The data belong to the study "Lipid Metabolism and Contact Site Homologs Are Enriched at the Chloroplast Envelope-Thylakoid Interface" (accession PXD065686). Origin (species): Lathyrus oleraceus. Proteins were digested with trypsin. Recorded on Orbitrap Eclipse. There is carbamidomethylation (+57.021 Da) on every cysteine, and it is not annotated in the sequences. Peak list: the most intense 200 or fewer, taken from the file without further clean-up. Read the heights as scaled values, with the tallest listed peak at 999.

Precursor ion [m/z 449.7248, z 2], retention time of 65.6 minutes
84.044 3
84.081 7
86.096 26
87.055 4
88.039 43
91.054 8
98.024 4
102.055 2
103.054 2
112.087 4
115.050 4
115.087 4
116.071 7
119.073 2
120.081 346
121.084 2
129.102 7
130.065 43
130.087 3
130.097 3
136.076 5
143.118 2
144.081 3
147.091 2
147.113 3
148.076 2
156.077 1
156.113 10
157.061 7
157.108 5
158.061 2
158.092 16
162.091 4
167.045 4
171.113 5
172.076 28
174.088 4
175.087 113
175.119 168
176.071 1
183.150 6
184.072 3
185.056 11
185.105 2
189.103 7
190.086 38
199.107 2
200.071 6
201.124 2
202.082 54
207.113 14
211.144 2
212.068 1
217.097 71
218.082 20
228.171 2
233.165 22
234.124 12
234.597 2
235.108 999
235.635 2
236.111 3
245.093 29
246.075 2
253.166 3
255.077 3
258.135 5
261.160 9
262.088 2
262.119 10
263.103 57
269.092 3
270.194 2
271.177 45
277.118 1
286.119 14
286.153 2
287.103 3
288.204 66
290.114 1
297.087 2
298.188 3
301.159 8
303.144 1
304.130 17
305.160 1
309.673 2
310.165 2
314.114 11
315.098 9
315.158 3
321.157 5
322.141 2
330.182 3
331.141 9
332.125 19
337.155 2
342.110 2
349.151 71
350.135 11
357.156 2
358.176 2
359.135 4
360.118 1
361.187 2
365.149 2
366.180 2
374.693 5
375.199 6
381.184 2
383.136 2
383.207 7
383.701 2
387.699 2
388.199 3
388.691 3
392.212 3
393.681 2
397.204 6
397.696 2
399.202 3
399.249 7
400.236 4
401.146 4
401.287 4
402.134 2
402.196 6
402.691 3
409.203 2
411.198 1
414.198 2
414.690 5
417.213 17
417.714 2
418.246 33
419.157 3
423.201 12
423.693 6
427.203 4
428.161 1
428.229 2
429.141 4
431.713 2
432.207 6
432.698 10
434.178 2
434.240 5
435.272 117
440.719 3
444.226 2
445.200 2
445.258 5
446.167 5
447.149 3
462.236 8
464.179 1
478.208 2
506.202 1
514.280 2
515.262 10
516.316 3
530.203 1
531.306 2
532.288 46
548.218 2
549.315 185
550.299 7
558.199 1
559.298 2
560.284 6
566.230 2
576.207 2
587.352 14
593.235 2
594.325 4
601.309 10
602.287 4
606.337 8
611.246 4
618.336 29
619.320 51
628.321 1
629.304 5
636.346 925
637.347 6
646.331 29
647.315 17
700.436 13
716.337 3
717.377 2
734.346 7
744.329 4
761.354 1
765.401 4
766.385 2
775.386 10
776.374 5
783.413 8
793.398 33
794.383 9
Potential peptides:
  DFSNFIR [99%]
Modified residues: none | Formula: C41H59N11O12 | Monoisotopic mass: 897.4345 Da | Intensity explained: 78% | Backbone bonds with an ion: 6 of 6 | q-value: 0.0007 | Measured neutral mass: 897.435 Da | Residues the ladder does not order: none
Fragment matches:
mz,ion
86.096,imm(L/I)
87.055,imm(N)
88.039,a1
112.087,imm(R-NH3)
120.081,imm(F)
121.084,imm(F) isotope
157.108,y1-H2O
158.092,y1-NH3
174.088,int. SN-CO
175.119,y1
184.072,int. SN-H2O
202.082,int. SN
233.165,int. FI-CO
234.124,int. NF-CO
235.108,a2
236.111,a2 isotope
245.093,b2-H2O
261.160,int. FI
262.119,int. NF
263.103,b2
270.194,y2-H2O
271.177,y2-NH3
288.204,y2
309.673,y5-H2O 2+
310.165,y5-NH3 2+
322.141,a3
331.141,int. FSN-H2O
332.125,b3-H2O
349.151,int. FSN
350.135,b3
383.207,y6-H2O 2+
383.701,y6-NH3 2+
392.212,y6 2+
418.246,y3-NH3
435.272,y3
440.719,p-H2O 2+
446.167,b4-H2O
447.149,b4-NH3
462.236,int. SNFI
464.179,b4
531.306,y4-H2O
532.288,y4-NH3
549.315,y4
593.235,b5-H2O
611.246,b5
618.336,y5-H2O
619.320,y5-NH3
636.346,y5
637.347,y5 isotope
765.401,y6-H2O
766.385,y6-NH3
783.413,y6